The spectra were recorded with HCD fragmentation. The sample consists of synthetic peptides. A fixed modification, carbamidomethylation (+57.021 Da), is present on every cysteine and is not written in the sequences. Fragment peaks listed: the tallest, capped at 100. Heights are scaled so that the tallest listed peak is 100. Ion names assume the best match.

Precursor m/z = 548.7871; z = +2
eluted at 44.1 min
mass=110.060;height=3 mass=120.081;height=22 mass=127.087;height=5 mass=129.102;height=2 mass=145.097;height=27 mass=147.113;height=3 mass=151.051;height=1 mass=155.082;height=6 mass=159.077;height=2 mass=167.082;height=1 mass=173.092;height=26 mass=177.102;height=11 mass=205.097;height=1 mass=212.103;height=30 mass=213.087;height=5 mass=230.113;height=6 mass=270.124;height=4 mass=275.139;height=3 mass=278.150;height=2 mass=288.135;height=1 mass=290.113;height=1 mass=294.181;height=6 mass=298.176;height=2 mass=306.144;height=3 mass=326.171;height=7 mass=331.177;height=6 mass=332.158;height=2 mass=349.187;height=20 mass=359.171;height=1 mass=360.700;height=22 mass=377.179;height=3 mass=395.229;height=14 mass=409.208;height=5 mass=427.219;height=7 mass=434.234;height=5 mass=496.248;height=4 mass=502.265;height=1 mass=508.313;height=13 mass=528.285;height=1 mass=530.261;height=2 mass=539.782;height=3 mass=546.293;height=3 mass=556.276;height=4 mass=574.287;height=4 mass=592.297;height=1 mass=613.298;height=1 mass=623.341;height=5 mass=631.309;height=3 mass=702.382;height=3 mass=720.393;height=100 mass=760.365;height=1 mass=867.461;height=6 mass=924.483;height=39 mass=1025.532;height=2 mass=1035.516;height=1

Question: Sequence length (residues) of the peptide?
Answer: Peptide length = 10 residues.

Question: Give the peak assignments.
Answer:
m/z 147.113: y1
m/z 294.181: y2
m/z 395.229: y3
m/z 508.313: y4
m/z 623.341: y5
m/z 720.393: y6
m/z 360.700: y6++
m/z 867.461: y7
m/z 434.234: y7++
m/z 924.483: y8
m/z 1025.532: y9
m/z 173.092: b2
m/z 230.113: b3
m/z 377.179: b4
m/z 129.102: y1-H2O
m/z 702.382: y6-H2O
m/z 155.082: b2-H2O
m/z 212.103: b3-H2O
m/z 359.171: b4-H2O
m/z 145.097: a2
m/z 349.187: a4
m/z 539.782: prec-H2O++
m/z 159.077: int. TG
m/z 177.102: int. GF-CO
m/z 205.097: int. GF
m/z 213.087: int. PD
m/z 288.135: int. TGF-H2O
m/z 306.144: int. TGF
m/z 326.171: int. PDI
m/z 427.219: int. PDIT
m/z 574.287: int. PDITF
m/z 120.081: imm(F)

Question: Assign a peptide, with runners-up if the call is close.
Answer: ATGFPDITFK, 0.99

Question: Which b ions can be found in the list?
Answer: b2, b3 and b4.

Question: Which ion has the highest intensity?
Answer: Peak m/z 720.393 -> y6: the last 6 residues (PDITFK), charge 1+.

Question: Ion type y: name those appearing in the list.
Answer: y1, y2, y3, y4, y5, y6, y7, y8 and y9.

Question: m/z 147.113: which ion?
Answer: m/z 147.113 is due to y1, that is, the last residue (K), charge 1+.